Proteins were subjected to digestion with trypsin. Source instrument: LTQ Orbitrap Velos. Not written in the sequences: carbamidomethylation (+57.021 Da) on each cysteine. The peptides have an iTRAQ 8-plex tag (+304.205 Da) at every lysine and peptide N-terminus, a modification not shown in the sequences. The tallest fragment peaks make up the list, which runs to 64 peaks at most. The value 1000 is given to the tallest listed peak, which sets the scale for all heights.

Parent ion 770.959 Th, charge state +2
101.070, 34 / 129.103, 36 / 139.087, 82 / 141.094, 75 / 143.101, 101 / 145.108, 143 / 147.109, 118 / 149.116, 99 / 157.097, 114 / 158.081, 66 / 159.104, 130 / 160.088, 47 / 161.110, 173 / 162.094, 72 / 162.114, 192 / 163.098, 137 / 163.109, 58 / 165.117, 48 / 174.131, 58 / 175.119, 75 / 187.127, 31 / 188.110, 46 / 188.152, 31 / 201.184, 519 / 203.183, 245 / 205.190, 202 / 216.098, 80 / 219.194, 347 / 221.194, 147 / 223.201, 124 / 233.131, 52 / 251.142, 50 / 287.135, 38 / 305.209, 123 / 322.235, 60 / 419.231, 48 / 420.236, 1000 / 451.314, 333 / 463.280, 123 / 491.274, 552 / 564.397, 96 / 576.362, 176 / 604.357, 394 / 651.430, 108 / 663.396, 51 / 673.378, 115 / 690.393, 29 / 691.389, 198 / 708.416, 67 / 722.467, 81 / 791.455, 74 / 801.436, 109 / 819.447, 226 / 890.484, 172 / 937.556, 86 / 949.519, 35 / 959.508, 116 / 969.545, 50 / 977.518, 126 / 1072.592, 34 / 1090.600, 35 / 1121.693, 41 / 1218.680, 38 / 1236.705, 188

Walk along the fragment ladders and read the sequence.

Precursor neutral mass is 1539.903 Da (m/z 770.959, charge state 2+).

y series, read from the C-terminus, starting from water plus a proton (19.018):
y1 451.314: +432.296 = K(+304.21)
y2 564.397: +113.083 = L/I
y3 651.430: +87.033 = S
y4 722.467: +71.037 = A
y6 937.556: +215.089 = a gap consistent with N + T, or Q + S
Spacing between the final y ion and MH+: 603.35 = a gap consistent with L/I + W, after taking off the terminal +304.21

b ladder as read from the N-terminus, with a proton (1.007) as the base:
b1 420.236: +419.229 = D with the terminal +304.21
b2 491.274: +71.038 = A
b3 604.357: +113.083 = L/I
b4 691.389: +87.032 = S
b5 819.447: +128.058 = Q
b6 890.484: +71.037 = A
b7 977.518: +87.034 = S
b8 1090.600: +113.082 = L/I
The gap from the last b ion to the whole peptide (MH+, less water) is 432.30, which corresponds to K(+304.21)

DALSQASLK, calculated mass 1539.908 Da, is the peptide that was matched. The mass differences alone cannot distinguish L from I.

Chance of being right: 99%
Interpreted peaks:
y_1	451.314
y_2	564.397
y_3	651.430
y_4	722.467
y_6	937.556
b_1	420.236
b_2	491.274
b_3	604.357
b_4	691.389
b_5	819.447
b_6	890.484
b_7	977.518
b_8	1090.600
b_4-H2O	673.378
b_5-H2O	801.436
b_7-H2O	959.508
b_8-H2O	1072.592
a_2	463.280
a_3	576.362
a_4	663.396
a_5	791.455
a_7	949.519
internal-SQ	216.098
internal-SQA	287.135
immonium Q	101.070
tag ion	305.209